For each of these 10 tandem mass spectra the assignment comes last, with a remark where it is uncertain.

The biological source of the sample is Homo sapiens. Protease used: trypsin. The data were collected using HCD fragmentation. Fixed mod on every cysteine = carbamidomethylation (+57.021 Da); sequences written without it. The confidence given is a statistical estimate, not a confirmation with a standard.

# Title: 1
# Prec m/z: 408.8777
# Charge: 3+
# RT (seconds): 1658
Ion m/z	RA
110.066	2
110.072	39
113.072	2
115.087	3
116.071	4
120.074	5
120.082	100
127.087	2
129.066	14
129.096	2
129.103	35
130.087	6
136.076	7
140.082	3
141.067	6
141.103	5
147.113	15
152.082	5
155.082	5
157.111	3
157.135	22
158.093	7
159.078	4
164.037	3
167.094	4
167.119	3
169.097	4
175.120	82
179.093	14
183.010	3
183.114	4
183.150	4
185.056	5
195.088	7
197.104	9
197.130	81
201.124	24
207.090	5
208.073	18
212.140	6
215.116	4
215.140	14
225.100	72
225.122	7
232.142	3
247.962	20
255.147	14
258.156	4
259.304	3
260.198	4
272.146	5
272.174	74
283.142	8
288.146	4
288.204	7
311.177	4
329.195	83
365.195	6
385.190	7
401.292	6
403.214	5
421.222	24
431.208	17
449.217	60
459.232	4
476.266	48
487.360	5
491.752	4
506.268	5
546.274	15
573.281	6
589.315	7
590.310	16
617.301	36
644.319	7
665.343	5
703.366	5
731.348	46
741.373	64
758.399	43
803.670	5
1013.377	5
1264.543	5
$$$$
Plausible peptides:
1. Q[Deamidated]LSHPANFGPR (very strong, 99%)
Peak labels: 175.120 is y1 | 272.174 is y2 | 329.195 is y3 | 476.266 is y4 | 590.310 is y5 | 758.399 is y7 | 491.752 is y9^2 | 157.111 is y1-H2O | 158.093 is y1-NH3 | 255.147 is y2-NH3 | 573.281 is y5-NH3 | 644.319 is y6-NH3 | 741.373 is y7-NH3 | 225.122 is b2-H2O | 449.217 is b4-H2O | 546.274 is b5-H2O | 731.348 is b7-H2O | 215.140 is a2 | 127.087 is internal-GP-CO | 141.103 is internal-PA-CO | 155.082 is internal-GP | 169.097 is internal-PA | 183.114 is internal-LS-H2O | 197.104 is internal-SH-CO | 201.124 is internal-LS | 207.090 is internal-SH-H2O | 225.100 is internal-SH | 283.142 is internal-PAN | 110.072 is imm. H | 120.082 is imm. F

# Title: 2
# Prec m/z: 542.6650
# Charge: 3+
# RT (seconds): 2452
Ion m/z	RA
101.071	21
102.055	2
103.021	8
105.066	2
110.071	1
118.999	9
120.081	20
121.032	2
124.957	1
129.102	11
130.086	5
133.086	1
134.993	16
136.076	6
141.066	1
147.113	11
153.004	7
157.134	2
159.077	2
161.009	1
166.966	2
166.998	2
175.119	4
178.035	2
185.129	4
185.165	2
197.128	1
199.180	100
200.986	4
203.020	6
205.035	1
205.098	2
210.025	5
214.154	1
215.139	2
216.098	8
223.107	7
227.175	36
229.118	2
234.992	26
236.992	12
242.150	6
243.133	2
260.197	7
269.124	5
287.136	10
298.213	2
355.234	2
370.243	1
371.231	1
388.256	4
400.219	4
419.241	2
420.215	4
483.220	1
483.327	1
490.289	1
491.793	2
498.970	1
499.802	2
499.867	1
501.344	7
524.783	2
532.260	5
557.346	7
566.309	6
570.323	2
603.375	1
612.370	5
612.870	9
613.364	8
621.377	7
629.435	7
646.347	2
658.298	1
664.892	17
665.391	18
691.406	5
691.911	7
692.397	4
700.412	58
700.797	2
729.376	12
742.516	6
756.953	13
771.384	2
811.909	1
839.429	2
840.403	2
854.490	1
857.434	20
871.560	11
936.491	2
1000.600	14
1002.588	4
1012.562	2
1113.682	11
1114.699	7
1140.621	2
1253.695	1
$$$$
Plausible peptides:
1. LLASQLEEIKLQIK (very strong, 99%)
Peak labels: 147.113 is y1 | 260.197 is y2 | 388.256 is y3 | 501.344 is y4 | 629.435 is y5 | 742.516 is y6 | 871.560 is y7 | 1000.600 is y8 | 1113.682 is y9 | 557.346 is y9^2 | 621.377 is y10^2 | 664.892 is y11^2 | 700.412 is y12^2 | 756.953 is y13^2 | 227.175 is b2 | 298.213 is b3 | 129.102 is y1-H2O | 130.086 is y1-NH3 | 370.243 is y3-H2O | 371.231 is y3-NH3 | 483.327 is y4-H2O | 612.370 is y10-H2O^2 | 691.406 is y12-H2O^2 | 199.180 is a2 | 141.066 is internal-AS-H2O | 157.134 is internal-LA-CO | 159.077 is internal-AS | 185.129 is internal-LA | 214.154 is internal-QL-CO | 215.139 is internal-LE-CO | 216.098 is internal-SQ | 242.150 is internal-QL | 243.133 is internal-LE | 269.124 is internal-ASQ-H2O | 287.136 is internal-ASQ | 355.234 is internal-LQI | 400.219 is internal-LASQ | 101.071 is imm. Q | 102.055 is imm. E | 665.391 is y11^2 iso1 | 691.911 is y12-H2O^2 iso1

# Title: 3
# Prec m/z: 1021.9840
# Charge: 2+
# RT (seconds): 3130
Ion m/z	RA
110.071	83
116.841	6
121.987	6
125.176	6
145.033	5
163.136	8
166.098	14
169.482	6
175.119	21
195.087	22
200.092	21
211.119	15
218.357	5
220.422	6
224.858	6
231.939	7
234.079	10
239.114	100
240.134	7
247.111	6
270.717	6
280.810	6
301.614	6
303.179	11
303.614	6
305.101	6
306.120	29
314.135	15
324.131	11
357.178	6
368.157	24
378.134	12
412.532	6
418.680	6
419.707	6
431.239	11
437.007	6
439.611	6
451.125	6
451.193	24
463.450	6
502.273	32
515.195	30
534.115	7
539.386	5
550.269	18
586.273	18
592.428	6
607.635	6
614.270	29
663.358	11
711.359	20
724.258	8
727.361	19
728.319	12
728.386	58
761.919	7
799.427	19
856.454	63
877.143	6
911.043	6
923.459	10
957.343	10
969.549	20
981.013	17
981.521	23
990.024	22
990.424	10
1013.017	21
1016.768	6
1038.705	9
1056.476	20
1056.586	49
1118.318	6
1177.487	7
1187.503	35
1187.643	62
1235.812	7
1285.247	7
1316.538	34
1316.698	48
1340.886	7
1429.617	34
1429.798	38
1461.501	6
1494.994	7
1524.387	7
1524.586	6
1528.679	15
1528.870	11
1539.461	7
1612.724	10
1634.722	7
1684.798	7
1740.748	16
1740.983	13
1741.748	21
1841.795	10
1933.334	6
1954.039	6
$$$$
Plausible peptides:
1. HTEM[Oxidation]VLEMSIGAPEAQQR (moderate, 80%)
2. HTEMVLEM[Oxidation]SIGAPEAQQR (very weak, 10%)
Too few site-determining ions to place the modification firmly.
Peak labels (best match): 175.119 is y1 | 303.179 is y2 | 431.239 is y3 | 502.273 is y4 | 239.114 is b2 | 368.157 is b3 | 515.195 is b4 | 614.270 is b5 | 1612.724 is b15 | 451.193 is b4-CH4SO | 211.119 is a2 | 378.134 is internal-TEM[Oxidation] | 110.071 is imm. H

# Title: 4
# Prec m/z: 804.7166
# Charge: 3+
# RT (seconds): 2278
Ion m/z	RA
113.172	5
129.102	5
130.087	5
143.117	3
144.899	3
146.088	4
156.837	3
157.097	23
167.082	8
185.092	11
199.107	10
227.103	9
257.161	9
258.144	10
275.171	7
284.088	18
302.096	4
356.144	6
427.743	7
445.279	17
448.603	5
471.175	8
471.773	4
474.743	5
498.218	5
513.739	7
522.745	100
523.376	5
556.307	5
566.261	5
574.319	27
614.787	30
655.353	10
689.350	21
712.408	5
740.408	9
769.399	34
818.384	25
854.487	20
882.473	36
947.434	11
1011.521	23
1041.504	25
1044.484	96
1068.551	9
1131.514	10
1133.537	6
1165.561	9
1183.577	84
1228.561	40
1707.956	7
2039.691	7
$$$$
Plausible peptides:
1. Q[Deamidated]RKELGGLEGDPSPEEDEGIQK (weak, 45%)
2. QRKELGGLEGDPSPEEDEGIQK at M+1 (weak, 45%)
The 1 Da shift has two readings: isotope or deamidation.
Peak labels (best match): 275.171 is y2 | 445.279 is y4 | 574.319 is y5 | 689.350 is y6 | 818.384 is y7 | 947.434 is y8 | 1044.484 is y9 | 522.745 is y9^2 | 1131.514 is y10 | 566.261 is y10^2 | 1228.561 is y11 | 614.787 is y11^2 | 1133.537 is b21^2 | 129.102 is y1-H2O | 130.087 is y1-NH3 | 257.161 is y2-H2O | 258.144 is y2-NH3 | 556.307 is y5-H2O | 513.739 is y9-H2O^2 | 157.097 is internal-PS-CO | 167.082 is internal-PS-H2O | 185.092 is internal-PS | 199.107 is internal-PE-CO | 227.103 is internal-PE | 284.088 is internal-EGD-H2O | 302.096 is internal-EGD | 356.144 is internal-PEE

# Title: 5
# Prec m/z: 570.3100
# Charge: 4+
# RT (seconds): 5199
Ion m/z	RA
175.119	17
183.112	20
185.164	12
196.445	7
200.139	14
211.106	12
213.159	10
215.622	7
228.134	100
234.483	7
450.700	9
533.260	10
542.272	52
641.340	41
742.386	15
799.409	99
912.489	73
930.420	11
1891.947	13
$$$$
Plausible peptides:
1. [Carbamyl]-NVKPDQWVKLNLGTVGFYR at M+1 (strong, 90%)
Peak labels: 175.119 is y1 | 542.272 is y4 | 641.340 is y5 | 742.386 is y6 | 799.409 is y7 | 912.489 is y8 | 200.139 is internal-LN-CO | 228.134 is internal-LN

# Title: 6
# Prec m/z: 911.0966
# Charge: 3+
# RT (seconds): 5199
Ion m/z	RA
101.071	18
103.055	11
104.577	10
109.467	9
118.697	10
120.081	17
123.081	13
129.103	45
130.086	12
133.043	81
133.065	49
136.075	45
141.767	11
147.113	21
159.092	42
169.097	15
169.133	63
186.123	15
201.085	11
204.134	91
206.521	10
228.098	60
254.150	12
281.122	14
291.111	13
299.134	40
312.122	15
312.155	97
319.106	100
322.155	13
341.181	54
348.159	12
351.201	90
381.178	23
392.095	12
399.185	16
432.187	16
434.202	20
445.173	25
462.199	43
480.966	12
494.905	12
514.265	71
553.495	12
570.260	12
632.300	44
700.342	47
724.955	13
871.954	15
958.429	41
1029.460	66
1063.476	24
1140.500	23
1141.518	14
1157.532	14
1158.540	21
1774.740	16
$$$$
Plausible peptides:
1. TGCIPSNYVAPVDSIQAEEWYFGK (strong, 90%)
Peak labels: 147.113 is y1 | 204.134 is y2 | 351.201 is y3 | 514.265 is y4 | 700.342 is y5 | 958.429 is y7 | 1029.460 is y8 | 1157.532 is y9 | 319.106 is b3 | 432.187 is b4 | 1063.476 is b10 | 129.103 is y1-H2O | 130.086 is y1-NH3 | 186.123 is y2-H2O | 1140.500 is y9-NH3 | 570.260 is y9-H2O^2 | 291.111 is a3 | 169.097 is internal-AP | 201.085 is internal-AE | 281.122 is internal-PSN-H2O | 299.134 is internal-PSN | 312.155 is internal-PVD | 399.185 is internal-PVDS | 445.173 is internal-EEW | 462.199 is internal-PSNY | 632.300 is internal-PSNYVA | 101.071 is imm. Q | 120.081 is imm. F | 133.043 is imm. C(cam) | 136.075 is imm. Y | 159.092 is imm. W

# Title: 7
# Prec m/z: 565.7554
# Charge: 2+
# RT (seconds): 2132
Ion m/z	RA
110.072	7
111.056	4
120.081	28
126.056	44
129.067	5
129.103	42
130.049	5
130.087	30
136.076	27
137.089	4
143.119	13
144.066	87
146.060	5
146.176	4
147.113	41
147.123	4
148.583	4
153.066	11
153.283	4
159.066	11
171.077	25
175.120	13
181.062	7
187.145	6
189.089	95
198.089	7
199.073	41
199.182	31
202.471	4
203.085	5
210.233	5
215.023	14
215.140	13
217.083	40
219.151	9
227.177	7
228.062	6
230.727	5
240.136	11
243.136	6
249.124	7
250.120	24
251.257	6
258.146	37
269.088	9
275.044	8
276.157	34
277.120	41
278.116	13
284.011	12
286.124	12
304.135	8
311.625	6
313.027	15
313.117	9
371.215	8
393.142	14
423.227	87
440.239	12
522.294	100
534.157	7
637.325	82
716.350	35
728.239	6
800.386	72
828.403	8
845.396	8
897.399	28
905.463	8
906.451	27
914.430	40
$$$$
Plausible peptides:
1. N[Deamidated]TNYDVFEK (very strong, 99%)
Peak labels: 147.113 is y1 | 276.157 is y2 | 423.227 is y3 | 522.294 is y4 | 637.325 is y5 | 800.386 is y6 | 914.430 is y7 | 217.083 is b2 | 129.103 is y1-H2O | 130.087 is y1-NH3 | 258.146 is y2-H2O | 897.399 is y7-NH3 | 199.073 is b2-H2O | 313.117 is b3-H2O | 189.089 is a2 | 249.124 is internal-FE-CO | 250.120 is internal-NY-CO | 277.120 is internal-FE | 278.116 is internal-NY | 393.142 is internal-NYD | 120.081 is imm. F | 136.076 is imm. Y

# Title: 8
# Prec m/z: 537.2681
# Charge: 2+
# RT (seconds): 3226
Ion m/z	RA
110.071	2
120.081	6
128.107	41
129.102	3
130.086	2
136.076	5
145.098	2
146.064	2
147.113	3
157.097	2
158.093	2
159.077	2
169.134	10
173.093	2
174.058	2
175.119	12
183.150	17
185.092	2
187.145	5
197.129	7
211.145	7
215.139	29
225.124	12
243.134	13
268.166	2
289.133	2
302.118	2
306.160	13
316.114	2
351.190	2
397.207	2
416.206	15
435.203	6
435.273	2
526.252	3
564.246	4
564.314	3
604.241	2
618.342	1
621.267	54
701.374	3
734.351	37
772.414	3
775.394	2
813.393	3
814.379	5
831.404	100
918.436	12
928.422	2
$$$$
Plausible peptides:
1. [Acetyl]-LSPLGEEMR (very strong, 99%)
Peak labels: 175.119 is y1 | 306.160 is y2 | 435.203 is y3 | 564.246 is y4 | 621.267 is y5 | 734.351 is y6 | 831.404 is y7 | 416.206 is y7^2 | 918.436 is y8 | 243.134 is b2 | 158.093 is y1-NH3 | 289.133 is y2-NH3 | 604.241 is y5-NH3 | 813.393 is y7-H2O | 814.379 is y7-NH3 | 225.124 is b2-H2O | 128.107 is a1 | 215.139 is a2 | 157.097 is internal-SP-CO | 183.150 is internal-PL-CO | 185.092 is internal-SP | 211.145 is internal-PL | 268.166 is internal-PLG | 316.114 is internal-GEE | 397.207 is internal-PLGE | 526.252 is internal-PLGEE

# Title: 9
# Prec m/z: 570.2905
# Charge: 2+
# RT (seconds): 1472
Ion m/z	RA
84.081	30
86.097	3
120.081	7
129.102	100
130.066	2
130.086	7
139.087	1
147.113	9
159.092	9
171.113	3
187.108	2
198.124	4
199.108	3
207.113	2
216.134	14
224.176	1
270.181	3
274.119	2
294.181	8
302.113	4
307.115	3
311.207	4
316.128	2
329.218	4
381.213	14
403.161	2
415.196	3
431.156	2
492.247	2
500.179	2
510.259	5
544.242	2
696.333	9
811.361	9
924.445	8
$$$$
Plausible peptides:
1. SKLDWESFK (very strong, 99%)
Peak labels: 147.113 is y1 | 294.181 is y2 | 381.213 is y3 | 510.259 is y4 | 696.333 is y5 | 811.361 is y6 | 924.445 is y7 | 216.134 is b2 | 329.218 is b3 | 129.102 is y1-H2O | 130.086 is y1-NH3 | 492.247 is y4-H2O | 198.124 is b2-H2O | 199.108 is b2-NH3 | 311.207 is b3-H2O | 274.119 is internal-DW-CO | 302.113 is internal-DW | 316.128 is internal-WE | 403.161 is internal-WES | 415.196 is internal-LDW | 431.156 is internal-DWE | 544.242 is internal-LDWE | 84.081 is imm. K-NH3 | 86.097 is imm. L/I | 120.081 is imm. F | 159.092 is imm. W

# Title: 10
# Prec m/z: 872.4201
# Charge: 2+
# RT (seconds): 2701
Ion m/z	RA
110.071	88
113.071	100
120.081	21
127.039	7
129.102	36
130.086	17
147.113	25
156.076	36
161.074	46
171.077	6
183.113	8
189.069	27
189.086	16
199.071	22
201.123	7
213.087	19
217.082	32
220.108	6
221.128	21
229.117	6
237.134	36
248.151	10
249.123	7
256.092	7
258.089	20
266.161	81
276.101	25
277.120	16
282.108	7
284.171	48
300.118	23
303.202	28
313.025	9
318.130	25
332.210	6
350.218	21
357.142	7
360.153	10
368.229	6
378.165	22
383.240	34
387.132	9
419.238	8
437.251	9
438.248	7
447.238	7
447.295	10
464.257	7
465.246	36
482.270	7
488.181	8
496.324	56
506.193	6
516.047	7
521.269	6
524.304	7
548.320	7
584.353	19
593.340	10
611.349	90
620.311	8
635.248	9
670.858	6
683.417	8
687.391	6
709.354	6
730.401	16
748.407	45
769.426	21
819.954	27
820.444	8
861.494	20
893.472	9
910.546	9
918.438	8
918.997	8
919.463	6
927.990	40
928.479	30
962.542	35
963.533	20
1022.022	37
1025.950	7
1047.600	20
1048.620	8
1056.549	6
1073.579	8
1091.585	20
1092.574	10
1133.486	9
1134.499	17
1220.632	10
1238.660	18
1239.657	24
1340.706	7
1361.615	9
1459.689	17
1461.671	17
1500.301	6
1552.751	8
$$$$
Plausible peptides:
1. GMSETFETLHN[Deamidated]LVHK (very strong, 99%)
Peak labels: 147.113 is y1 | 284.171 is y2 | 383.240 is y3 | 496.324 is y4 | 611.349 is y5 | 748.407 is y6 | 861.494 is y7 | 962.542 is y8 | 1091.585 is y9 | 1238.660 is y10 | 189.069 is b2 | 276.101 is b3 | 506.193 is b5 | 1133.486 is b10 | 1361.615 is b12 | 129.102 is y1-H2O | 130.086 is y1-NH3 | 266.161 is y2-H2O | 1073.579 is y9-H2O | 1220.632 is y10-H2O | 258.089 is b3-H2O | 387.132 is b4-H2O | 488.181 is b5-H2O | 635.248 is b6-H2O | 161.074 is a2 | 300.118 is internal-SET-H2O | 318.130 is internal-SET | 350.218 is internal-LVH | 360.153 is internal-ETF-H2O | 378.165 is internal-ETF | 465.246 is internal-HN[Deamidated]LV | 110.071 is imm. H | 120.081 is imm. F | 1239.657 is y10 iso1